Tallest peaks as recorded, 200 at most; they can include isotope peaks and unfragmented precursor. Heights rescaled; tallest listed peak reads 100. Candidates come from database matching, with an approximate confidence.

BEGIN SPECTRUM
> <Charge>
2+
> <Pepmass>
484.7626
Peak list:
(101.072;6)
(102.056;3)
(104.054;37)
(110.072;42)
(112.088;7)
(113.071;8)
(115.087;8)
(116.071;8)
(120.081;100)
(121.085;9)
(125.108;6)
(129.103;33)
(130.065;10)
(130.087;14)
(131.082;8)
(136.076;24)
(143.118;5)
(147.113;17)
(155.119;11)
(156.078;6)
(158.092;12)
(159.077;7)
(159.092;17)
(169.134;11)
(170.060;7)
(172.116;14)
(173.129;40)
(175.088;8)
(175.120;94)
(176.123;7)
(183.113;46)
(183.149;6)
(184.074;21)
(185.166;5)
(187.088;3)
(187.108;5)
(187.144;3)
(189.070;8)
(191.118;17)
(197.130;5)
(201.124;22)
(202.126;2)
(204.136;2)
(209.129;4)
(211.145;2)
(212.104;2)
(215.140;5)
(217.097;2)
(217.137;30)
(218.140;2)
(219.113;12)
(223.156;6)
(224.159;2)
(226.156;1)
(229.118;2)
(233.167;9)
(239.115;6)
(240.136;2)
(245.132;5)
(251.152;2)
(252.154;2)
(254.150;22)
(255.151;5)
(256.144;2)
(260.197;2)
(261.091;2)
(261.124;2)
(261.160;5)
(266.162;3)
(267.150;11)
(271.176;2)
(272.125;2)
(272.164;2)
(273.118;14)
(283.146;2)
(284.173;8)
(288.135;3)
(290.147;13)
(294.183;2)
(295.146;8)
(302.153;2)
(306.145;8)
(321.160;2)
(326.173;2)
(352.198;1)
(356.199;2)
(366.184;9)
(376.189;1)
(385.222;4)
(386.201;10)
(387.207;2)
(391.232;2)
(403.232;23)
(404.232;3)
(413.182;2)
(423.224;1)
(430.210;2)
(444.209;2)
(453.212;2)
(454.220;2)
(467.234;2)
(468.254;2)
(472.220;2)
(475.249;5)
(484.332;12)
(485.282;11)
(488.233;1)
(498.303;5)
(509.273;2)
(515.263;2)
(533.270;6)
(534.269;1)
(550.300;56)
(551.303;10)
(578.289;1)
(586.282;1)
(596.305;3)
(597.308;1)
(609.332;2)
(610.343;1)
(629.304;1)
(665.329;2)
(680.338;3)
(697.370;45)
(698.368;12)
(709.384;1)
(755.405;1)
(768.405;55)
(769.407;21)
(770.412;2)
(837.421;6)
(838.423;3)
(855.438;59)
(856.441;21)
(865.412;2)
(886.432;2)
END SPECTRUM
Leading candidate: LSAFFLDR
How sure: 0.99
Modifications: none
Elemental formula: C46H69N11O12
Mass error: -2.1 ppm
Explained intensity: 61%
Bonds covered: 7 of 7
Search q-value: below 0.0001
From protein: CRO1 protein (NCU06821, F5HH14)
Position in protein: 115-122
Taxon: Neurospora crassa
Neutral mass: 967.511 Da
Stretches of unproven order: none
Identified fragments: 120.08 -> imm. F | 175.12 -> y1 | 855.44 -> y7 | 550.30 -> y4 | 768.41 -> y6 | 183.11 -> b2-H2O | 697.37 -> y5 | 173.13 -> a2 | 403.23 -> y3 | 201.12 -> b2 | 254.15 -> b3-H2O | 856.44 -> y7 iso1 | 769.41 -> y6 iso1 | 191.12 -> internal AF-CO | 273.12 -> y2-NH3 | 290.15 -> y2 | 698.37 -> y5 iso1 | 158.09 -> y1-NH3 | 219.11 -> internal AF | 267.15 -> internal FF-CO | 386.20 -> y3-NH3 | 551.30 -> y4 iso1 | 366.18 -> internal AFF | 121.09 -> imm. F iso1 | 233.17 -> internal FL-CO | 306.15 -> internal SAF | 295.15 -> internal FF | 131.08 -> internal SA-CO | 112.09 -> imm. R-NH3 | 159.08 -> internal SA | 176.12 -> y1 iso1 | 533.27 -> y4-NH3 | 837.42 -> y7-H2O | 261.16 -> internal FL | 255.15 -> b3-H2O iso1 | 385.22 -> y3-H2O | 288.14 -> internal SAF-H2O | 680.34 -> y5-NH3 | 838.42 -> y7-H2O iso1 | 404.23 -> y3 iso1 | 229.12 -> internal LD | 770.41 -> y6 iso2 | 453.21 -> internal SAFF | 387.21 -> y3-NH3 iso1 | 202.13 -> b2 iso1 | 272.16 -> b3 | 376.19 -> internal FLD | 534.27 -> y4-NH3 iso1

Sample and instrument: This sample is of Neurospora crassa origin. The digest was prepared with trypsin. Measured on Q Exactive.